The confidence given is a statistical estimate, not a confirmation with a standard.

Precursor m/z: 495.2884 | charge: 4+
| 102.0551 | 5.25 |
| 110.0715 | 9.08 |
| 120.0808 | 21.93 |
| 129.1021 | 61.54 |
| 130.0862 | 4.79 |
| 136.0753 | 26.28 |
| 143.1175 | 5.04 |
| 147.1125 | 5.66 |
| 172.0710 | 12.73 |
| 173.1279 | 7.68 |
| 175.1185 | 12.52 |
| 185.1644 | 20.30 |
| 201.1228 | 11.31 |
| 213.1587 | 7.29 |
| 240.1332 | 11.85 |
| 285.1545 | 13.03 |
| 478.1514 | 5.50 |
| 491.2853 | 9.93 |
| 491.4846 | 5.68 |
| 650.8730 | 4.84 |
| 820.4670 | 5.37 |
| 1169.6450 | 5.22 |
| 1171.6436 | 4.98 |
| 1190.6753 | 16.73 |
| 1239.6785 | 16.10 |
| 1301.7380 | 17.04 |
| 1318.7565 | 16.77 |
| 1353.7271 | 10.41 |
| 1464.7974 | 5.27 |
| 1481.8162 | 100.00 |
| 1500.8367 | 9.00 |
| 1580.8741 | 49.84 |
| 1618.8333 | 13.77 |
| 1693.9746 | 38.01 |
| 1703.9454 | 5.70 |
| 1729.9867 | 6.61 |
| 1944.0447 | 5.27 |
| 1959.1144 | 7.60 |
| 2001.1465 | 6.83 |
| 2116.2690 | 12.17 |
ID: NGLLVYQGKGKFAIRADK 90%
PTMs: none; Elemental formula: C90H148N26O24; Explained intensity: 67%; Cleavages seen: 7 of 17; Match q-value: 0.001; Source protein: NADH-cytochrome b5 reductase 3 (Cyb5r3, Q9DCN2); Taxon: Mus musculus; Residues the ladder does not order: N1-G2, Q7-K11, F12-D17
Peak annotations: 147.11 -> y1 | 820.47 -> y7 | 1318.76 -> y12 | 1481.82 -> y13 | 1580.87 -> y14 | 1693.97 -> y15 | 172.07 -> b2 | 285.15 -> b3 | 129.10 -> y1-H2O | 130.09 -> y1-NH3 | 1301.74 -> y12-NH3 | 650.87 -> y12-H2O 2+ | 1464.80 -> y13-NH3 | 185.16 -> internal LV-CO | 213.16 -> internal LV | 120.08 -> F immonium | 136.08 -> Y immonium

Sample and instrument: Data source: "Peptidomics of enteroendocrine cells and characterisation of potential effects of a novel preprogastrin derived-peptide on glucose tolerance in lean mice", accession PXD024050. Biological source: Mus musculus. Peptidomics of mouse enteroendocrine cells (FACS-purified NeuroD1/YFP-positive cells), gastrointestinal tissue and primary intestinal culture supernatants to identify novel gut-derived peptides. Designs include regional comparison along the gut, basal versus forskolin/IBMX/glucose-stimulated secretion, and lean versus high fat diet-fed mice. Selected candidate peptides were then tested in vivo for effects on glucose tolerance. No protease was used to prepare these peptides. Measured on Q Exactive.